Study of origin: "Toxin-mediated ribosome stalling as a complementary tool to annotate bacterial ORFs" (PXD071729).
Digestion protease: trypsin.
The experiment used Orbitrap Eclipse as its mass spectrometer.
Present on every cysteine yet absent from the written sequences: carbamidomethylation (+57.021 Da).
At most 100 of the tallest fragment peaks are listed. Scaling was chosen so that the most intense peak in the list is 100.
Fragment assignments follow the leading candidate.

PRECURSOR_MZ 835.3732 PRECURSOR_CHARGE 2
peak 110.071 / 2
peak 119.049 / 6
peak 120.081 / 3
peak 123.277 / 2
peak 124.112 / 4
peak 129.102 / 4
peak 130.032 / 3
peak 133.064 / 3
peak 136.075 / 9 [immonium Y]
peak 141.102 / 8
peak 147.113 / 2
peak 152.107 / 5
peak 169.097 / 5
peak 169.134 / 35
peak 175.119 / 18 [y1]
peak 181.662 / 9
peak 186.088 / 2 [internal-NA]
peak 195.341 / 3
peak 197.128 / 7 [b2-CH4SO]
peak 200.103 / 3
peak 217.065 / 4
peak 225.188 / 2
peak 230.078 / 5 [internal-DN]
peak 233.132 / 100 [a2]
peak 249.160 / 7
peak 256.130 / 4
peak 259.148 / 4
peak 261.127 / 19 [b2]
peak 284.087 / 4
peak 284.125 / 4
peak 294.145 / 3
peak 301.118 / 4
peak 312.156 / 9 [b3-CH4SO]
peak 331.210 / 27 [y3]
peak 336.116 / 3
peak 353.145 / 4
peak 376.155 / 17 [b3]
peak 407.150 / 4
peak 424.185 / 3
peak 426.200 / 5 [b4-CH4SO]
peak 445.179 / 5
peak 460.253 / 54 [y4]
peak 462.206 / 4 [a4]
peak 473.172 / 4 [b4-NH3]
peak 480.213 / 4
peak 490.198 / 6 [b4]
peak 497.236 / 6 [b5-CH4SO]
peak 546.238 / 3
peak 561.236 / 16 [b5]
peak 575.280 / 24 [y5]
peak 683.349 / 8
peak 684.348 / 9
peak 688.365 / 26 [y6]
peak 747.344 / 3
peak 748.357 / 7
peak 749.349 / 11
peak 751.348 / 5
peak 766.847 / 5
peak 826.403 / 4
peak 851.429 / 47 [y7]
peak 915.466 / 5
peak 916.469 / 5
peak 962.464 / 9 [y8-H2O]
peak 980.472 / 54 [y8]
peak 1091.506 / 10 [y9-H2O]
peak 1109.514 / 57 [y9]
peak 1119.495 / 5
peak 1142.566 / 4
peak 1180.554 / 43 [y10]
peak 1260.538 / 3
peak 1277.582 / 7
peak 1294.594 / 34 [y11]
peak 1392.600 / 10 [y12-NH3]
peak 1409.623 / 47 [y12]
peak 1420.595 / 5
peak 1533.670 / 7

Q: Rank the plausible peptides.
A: M(+15.99)IDNAEEYLDEGVR
Conf.: high, 99%

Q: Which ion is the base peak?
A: The peak at m/z 233.132 belongs to a2, i.e. the first 2 residues (MI), charge 1+, minus CO.

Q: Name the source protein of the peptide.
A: HTH-type transcriptional regulatory protein RaaS (raaS, O86312), residues 116 to 129.

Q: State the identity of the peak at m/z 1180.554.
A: For m/z 1180.554, the assignment is y10: the last 10 residues (AEEYLDEGVR), charge 1+.

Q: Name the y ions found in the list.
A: y1, y3, y4, y5, y6, y7, y8, y9, y10, y11 and y12.